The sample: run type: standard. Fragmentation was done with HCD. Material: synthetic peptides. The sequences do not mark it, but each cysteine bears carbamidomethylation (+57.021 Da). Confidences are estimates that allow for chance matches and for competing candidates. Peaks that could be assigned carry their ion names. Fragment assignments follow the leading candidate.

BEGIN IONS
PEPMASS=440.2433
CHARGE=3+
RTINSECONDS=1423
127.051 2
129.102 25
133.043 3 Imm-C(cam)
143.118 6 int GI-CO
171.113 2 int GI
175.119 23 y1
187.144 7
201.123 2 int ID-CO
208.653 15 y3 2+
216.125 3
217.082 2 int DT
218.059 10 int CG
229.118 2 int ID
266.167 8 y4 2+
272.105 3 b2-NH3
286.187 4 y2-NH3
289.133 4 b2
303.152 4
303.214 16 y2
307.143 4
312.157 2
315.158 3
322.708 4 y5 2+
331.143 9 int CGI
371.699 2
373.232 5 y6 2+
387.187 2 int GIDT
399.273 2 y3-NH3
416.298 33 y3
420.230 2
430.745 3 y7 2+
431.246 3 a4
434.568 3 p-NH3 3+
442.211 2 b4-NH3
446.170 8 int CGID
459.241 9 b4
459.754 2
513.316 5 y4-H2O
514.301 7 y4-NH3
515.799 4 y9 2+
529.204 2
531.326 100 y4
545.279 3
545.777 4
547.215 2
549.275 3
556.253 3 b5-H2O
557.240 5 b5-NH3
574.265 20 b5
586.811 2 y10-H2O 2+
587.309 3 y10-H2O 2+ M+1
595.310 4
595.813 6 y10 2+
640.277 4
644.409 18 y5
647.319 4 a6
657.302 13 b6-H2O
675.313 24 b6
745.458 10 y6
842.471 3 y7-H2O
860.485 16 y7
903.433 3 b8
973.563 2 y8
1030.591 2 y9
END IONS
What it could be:
#1 KCGIDTIDLKR [99%]
Modified residues: only the fixed ones; Mass error: +0.5 ppm; Matched intensity: 85%; Measured neutral mass: 1317.708 Da; Order taken from the database: none